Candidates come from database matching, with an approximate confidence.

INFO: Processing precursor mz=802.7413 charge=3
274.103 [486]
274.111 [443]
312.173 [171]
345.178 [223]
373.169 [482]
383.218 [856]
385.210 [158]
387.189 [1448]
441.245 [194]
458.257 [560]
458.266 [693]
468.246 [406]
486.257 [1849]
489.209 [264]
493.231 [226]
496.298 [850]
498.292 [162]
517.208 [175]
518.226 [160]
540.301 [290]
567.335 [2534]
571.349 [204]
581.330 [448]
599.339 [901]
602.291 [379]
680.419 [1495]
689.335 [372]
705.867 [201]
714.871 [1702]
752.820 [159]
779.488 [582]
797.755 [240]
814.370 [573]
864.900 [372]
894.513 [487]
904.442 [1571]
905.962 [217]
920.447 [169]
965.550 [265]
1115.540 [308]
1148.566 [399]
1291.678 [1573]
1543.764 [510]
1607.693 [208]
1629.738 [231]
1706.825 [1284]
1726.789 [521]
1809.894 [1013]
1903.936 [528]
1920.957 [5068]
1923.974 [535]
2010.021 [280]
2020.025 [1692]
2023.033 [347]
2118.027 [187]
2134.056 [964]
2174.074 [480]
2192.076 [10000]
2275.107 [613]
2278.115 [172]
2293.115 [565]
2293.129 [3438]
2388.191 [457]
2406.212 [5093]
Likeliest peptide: LTGDVITYDHPDNADVIAIAHR, probability 0.99
Modified residues: none
Chemical formula: C105H164N30O35
Explained intensity: 79%
Bonds covered: 18 of 21
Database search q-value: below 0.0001
Source protein: Tetratricopeptide repeat family protein (CCNA_00141, A0A0H3C4K3)
Position in protein: 77-98
Observed mass: 2405.202 Da
Peaks accounted for:
ion	m/z
y(2)	312.17
y(3)	383.22
y(4)	496.30
y(5)	567.34
y(6)	680.42
y(7)	779.49
y(8)	894.51
y(9)	965.55
y(10)^2	540.30
y(12)	1291.68
y(13)^2	714.87
y(14)	1543.76
y(15)	1706.83
y(16)^2	904.44
y(17)	1920.96
y(18)	2020.03
y(20)	2192.08
y(21)	2293.12
b(4)	387.19
b(5)	486.26
b(6)	599.34
b(10)	1115.54
b(15)^2	814.37
b(16)	1726.79
b(17)^2	920.45
y(13)-H2O^2	705.87
y(17)-NH3	1903.94
y(19)-NH3	2118.03
y(20)-H2O	2174.07
y(21)-H2O	2275.11
b(5)-H2O	468.25
b(6)-H2O	581.33
a(6)	571.35
prec	2406.21
int. TGD	274.10
int. TGDV	373.17
int. GDVI	385.21
int. ITYD	493.23
int. TYDH	517.21

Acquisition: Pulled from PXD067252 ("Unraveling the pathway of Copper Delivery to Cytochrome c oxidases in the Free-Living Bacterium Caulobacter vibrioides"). Organism of origin: Caulobacter vibrioides NA1000. Sample details: strain: NA1000; material: whole cells. The protein sample was treated with trypsin for digestion. These spectra were measured on timsTOF Pro.